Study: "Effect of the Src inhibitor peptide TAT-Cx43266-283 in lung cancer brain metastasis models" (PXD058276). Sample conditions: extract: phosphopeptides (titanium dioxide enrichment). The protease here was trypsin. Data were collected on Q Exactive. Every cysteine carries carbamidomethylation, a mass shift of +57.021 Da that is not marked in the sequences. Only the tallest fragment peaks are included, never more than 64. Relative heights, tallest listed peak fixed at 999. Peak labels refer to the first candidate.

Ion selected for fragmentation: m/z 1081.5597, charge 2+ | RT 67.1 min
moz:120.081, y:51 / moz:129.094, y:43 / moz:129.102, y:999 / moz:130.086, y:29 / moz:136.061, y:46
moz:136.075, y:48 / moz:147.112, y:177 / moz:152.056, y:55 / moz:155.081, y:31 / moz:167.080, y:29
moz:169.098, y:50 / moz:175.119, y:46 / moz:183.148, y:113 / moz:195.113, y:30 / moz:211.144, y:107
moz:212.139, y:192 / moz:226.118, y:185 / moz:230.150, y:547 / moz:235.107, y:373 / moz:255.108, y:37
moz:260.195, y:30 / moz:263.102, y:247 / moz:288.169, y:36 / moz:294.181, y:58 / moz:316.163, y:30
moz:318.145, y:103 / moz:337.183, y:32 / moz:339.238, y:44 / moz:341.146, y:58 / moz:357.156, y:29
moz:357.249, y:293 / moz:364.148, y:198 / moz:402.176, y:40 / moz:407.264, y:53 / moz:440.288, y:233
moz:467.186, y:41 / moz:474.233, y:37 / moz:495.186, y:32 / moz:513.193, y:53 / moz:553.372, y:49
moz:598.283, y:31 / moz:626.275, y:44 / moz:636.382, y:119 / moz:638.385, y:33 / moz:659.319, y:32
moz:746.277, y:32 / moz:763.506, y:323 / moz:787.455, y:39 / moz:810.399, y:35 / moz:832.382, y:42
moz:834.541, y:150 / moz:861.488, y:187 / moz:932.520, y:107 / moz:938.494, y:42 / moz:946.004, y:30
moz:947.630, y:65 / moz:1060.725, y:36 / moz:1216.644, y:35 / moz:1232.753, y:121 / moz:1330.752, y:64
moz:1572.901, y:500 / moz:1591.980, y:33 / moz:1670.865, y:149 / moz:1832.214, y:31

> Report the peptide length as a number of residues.
Residues: 19.

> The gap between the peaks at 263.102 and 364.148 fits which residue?
The residue matching the gap of 101.046 is threonine (T), residue mass 101.048.

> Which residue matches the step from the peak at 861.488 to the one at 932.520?
Spacing 71.032 -> alanine (A), residue mass 71.037.

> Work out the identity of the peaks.
147.112 -> y1 +K, 260.195 -> y2 +L, 357.249 -> y3 +P, 861.488 -> y7, 932.520 -> y8 +A, 1330.752 -> y12, 1670.865 -> y15 +PQD, 263.102 -> b2 +DF, 364.148 -> b3 +T, 832.382 -> b7, 129.102 -> y1-H2O, 130.086 -> y1-NH3, 339.238 -> y3-H2O, 440.288 -> y4-H3PO4, 553.372 -> y5-H3PO4, 763.506 -> y7-H3PO4, 834.541 -> y8-H3PO4, 947.630 -> y9-H3PO4, 1060.725 -> y10-H3PO4, 1232.753 -> y12-H3PO4, 1572.901 -> y15-H3PO4, 474.233 -> b4-H2O, 235.107 -> a2, 169.098 -> AP internal, 183.148 -> PL-CO internal, 211.144 -> PL internal, 212.139 -> TK-H2O internal, 226.118 -> PQ internal, 230.150 -> TK internal, 341.146 -> PQD internal, 513.193 -> PQDGD internal, 626.275 -> PQDGDI internal, 120.081 -> Imm-F

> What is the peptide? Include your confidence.
DFTKPQDGDIIAPLIT(+79.97)PLK
Match confidence: 99%